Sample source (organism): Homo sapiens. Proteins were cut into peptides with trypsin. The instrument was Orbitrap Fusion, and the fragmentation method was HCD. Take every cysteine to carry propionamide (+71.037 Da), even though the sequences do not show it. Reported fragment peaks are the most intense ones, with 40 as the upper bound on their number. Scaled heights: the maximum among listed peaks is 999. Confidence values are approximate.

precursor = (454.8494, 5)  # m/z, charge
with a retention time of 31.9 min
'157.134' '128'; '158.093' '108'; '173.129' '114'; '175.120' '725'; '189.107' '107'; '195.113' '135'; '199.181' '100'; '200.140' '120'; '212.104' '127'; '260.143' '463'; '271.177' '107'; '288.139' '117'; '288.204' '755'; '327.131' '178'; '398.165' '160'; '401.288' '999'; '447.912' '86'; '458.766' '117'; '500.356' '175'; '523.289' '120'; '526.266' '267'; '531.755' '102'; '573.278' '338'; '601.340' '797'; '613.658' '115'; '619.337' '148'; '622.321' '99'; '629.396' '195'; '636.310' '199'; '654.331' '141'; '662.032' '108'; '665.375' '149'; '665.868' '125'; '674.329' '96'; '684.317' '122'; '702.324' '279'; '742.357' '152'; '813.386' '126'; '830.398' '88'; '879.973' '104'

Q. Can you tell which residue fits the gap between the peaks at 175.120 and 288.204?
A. Gap: 113.084 | Match: leucine or isoleucine (L/I) | Residue mass: 113.084

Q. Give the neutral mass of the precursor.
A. First m/z − 1.00728, then × 5: 2269.211 Da.

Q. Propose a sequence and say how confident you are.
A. CIKPNDAKQPGRFDEVLIR
Est. probability: 0.99

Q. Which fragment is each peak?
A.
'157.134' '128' unassigned; '158.093' '108' y1-NH3; '173.129' '114' unassigned; '175.120' '725' y1; '189.107' '107' unassigned; '195.113' '135' unassigned; '199.181' '100' unassigned; '200.140' '120' int. AK; '212.104' '127' int. PN; '260.143' '463' a2; '271.177' '107' y2-NH3; '288.139' '117' b2; '288.204' '755' y2; '327.131' '178' int. PND; '398.165' '160' int. PNDA; '401.288' '999' y3; '447.912' '86' unassigned; '458.766' '117' unassigned; '500.356' '175' y4; '523.289' '120' unassigned; '526.266' '267' int. PNDAK; '531.755' '102' unassigned; '573.278' '338' int. PGRFD; '601.340' '797' y10++; '613.658' '115' unassigned; '619.337' '148' unassigned; '622.321' '99' unassigned; '629.396' '195' y5; '636.310' '199' unassigned; '654.331' '141' unassigned; '662.032' '108' unassigned; '665.375' '149' y11++; '665.868' '125' unassigned; '674.329' '96' unassigned; '684.317' '122' unassigned; '702.324' '279' int. PGRFDE; '742.357' '152' b6; '813.386' '126' unassigned; '830.398' '88' unassigned; '879.973' '104' unassigned

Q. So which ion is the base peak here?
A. The peak at m/z 401.288 is y3: the last 3 residues (LIR), charge 1+.